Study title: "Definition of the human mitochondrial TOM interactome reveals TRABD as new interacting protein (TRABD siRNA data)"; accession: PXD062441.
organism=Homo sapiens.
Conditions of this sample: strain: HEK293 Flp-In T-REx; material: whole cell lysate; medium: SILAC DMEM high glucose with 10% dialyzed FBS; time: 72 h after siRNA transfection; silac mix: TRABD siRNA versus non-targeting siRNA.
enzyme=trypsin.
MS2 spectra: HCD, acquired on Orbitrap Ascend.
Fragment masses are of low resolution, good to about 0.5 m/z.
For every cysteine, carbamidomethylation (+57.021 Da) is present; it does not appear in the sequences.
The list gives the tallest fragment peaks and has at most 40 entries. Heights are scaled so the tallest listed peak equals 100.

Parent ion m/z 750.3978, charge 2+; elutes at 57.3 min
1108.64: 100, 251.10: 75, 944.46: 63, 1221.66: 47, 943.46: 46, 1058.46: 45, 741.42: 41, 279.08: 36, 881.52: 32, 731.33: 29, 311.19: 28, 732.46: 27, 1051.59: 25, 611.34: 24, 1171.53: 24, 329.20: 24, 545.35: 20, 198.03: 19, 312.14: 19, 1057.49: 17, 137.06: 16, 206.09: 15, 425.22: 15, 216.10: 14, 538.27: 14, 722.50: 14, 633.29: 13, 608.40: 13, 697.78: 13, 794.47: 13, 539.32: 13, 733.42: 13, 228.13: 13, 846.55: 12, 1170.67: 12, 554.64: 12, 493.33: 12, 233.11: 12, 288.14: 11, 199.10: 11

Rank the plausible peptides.
MFIGGLSWDTTK[Label:13C(6)15N(2)]K[Label:13C(6)15N(2)], 0.99

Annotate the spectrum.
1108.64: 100 y10, 251.10: 75 a2, 944.46: 63 ?, 1221.66: 47 y11, 943.46: 46 ?, 1058.46: 45 ?, 741.42: 41 parent-H2O++, 279.08: 36 b2, 881.52: 32 y7, 731.33: 29 ?, 311.19: 28 ?, 732.46: 27 ?, 1051.59: 25 y9, 611.34: 24 y11++, 1171.53: 24 ?, 329.20: 24 ?, 545.35: 20 ?, 198.03: 19 ?, 312.14: 19 ?, 1057.49: 17 ?, 137.06: 16 y1-H2O, 206.09: 15 ?, 425.22: 15 ?, 216.10: 14 ?, 538.27: 14 ?, 722.50: 14 ?, 633.29: 13 ?, 608.40: 13 y5, 697.78: 13 ?, 794.47: 13 y6, 539.32: 13 ?, 733.42: 13 ?, 228.13: 13 ?, 846.55: 12 ?, 1170.67: 12 ?, 554.64: 12 ?, 493.33: 12 y4, 233.11: 12 ?, 288.14: 11 ?, 199.10: 11 ?